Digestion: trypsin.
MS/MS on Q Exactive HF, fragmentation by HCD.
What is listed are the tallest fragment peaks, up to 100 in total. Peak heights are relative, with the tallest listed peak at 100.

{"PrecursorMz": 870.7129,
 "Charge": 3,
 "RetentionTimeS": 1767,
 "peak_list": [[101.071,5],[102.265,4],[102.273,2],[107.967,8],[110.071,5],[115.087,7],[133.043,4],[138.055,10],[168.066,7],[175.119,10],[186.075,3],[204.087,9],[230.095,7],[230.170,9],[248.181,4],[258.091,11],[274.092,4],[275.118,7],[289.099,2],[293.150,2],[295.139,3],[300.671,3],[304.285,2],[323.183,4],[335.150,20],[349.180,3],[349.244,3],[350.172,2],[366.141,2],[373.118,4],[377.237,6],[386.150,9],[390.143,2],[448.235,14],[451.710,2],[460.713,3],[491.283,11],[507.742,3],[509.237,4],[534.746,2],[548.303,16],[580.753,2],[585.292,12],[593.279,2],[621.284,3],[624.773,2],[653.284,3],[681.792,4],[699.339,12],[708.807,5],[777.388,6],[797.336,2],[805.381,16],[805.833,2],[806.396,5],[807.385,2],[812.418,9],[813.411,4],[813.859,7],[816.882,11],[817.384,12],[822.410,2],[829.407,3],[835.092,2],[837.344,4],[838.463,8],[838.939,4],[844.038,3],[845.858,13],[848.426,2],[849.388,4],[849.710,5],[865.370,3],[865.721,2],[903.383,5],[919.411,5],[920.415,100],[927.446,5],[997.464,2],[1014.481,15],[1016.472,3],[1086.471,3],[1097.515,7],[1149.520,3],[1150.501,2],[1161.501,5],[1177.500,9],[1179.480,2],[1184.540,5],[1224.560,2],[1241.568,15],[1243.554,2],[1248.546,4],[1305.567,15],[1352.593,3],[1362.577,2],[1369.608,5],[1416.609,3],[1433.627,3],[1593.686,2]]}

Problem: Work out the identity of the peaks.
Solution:
175.119: y1
335.150: y2
448.235: y3
585.292: y4
293.150: y4++
699.339: y5
350.172: y5++
812.418: y6
927.446: y7
1014.481: y8
507.742: y8++
1161.501: y9
1248.546: y10
624.773: y10++
653.284: y11++
1433.627: y12
797.336: y13++
845.858: y14++
903.383: y15++
377.237: b1
491.283: b2
548.303: b3
805.381: b5
920.415: b6
1177.500: b8
1305.567: b9
1362.577: b10
997.464: y8-NH3
1097.515: y9-CH4SO
1184.540: y10-CH4SO
1241.568: y11-CH4SO
621.284: y11-CH4SO++
1416.609: y12-NH3
708.807: y12-NH3++
813.859: y14-CH4SO++
837.344: y14-NH3++
349.244: a1
777.388: a5
230.095: int(PC[Carbamidomethyl]-CO)
258.091: int(PC[Carbamidomethyl])
289.099: int(C[Carbamidomethyl]Q)
373.118: int(PC[Carbamidomethyl]D)
386.150: int(PC[Carbamidomethyl]Q)
101.071: Imm-Q
110.071: Imm-H
133.043: Imm-C(cam)
230.170: cleaved tag

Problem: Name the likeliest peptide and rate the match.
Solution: [TMT6plex]-FNGPC[Carbamidomethyl]DPC[Carbamidomethyl]QGSM[Oxidation]SDLNHIC[Carbamidomethyl]R
Confidence: very strong, 99%

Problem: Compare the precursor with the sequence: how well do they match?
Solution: The theoretical m/z is 870.7100, which gives an error of +3.3 ppm.

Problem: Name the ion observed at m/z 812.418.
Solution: Ion: y6. m/z: 812.418. Corresponds to the last 6 residues (LNHICR), charge 1+.

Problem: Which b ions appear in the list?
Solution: b1, b2, b3, b5, b6, b8, b9 and b10.

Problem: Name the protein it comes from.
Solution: Agrin (Agrn, P25304), residues 208 to 227.